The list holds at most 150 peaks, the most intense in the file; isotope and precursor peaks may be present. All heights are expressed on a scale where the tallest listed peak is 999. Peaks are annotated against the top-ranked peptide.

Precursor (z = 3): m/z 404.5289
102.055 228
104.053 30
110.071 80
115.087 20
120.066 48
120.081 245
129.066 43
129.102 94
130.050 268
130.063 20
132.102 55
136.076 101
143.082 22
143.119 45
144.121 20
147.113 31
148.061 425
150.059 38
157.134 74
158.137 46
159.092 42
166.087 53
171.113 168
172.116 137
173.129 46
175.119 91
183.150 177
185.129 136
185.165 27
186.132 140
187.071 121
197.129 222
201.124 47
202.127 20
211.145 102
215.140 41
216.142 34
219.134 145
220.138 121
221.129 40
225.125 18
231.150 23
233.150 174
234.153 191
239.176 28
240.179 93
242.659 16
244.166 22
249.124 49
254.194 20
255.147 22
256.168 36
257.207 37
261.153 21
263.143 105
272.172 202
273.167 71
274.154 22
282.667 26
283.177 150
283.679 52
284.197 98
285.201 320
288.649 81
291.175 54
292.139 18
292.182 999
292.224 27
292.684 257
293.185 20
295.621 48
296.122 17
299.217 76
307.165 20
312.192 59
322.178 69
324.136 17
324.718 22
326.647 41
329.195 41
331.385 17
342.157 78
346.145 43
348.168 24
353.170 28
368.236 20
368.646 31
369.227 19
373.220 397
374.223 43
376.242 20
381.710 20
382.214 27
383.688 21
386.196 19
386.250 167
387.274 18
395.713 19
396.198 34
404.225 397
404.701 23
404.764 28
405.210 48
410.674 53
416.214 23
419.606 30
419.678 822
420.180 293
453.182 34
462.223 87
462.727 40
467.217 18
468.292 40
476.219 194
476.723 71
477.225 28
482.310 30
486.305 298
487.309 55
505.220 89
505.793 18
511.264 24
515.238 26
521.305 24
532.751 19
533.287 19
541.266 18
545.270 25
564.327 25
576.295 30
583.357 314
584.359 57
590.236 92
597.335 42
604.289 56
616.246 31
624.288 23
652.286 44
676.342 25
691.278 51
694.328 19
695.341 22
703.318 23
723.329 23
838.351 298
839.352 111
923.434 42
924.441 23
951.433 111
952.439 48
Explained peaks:
148.06 y1
532.75 y9++
249.12 b2
652.29 b5
326.65 b5++
723.33 b6
838.35 b7
419.68 b7++
951.43 b8
476.22 b8++
130.05 y1-H2O
410.67 b7-H2O++
467.22 b8-H2O++
221.13 a2
624.29 a5
923.43 a8
505.22 int THEH
102.06 imm(E)
110.07 imm(H)
120.08 imm(F)
420.18 b7++ 13C
476.72 b8++ 13C
477.23 b8++ 13C2
839.35 b7 13C
924.44 a8 13C
952.44 b8 13C
Interpretation: FTHEHADLLE (0.98)
Modified residues: none
Chemical formula: C54H78N14O18
Theoretical neutral mass: 1210.5619 Da
Precursor error: +2.5 ppm
Matched intensity: 29%
Backbone bonds with an ion: 7 of 9
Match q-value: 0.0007
Observed mass: 1210.565 Da

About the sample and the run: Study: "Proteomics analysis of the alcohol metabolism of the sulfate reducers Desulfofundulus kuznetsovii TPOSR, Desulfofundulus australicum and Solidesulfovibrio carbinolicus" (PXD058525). Enzyme: trypsin. Acquired on Orbitrap Exploris 480 with HCD.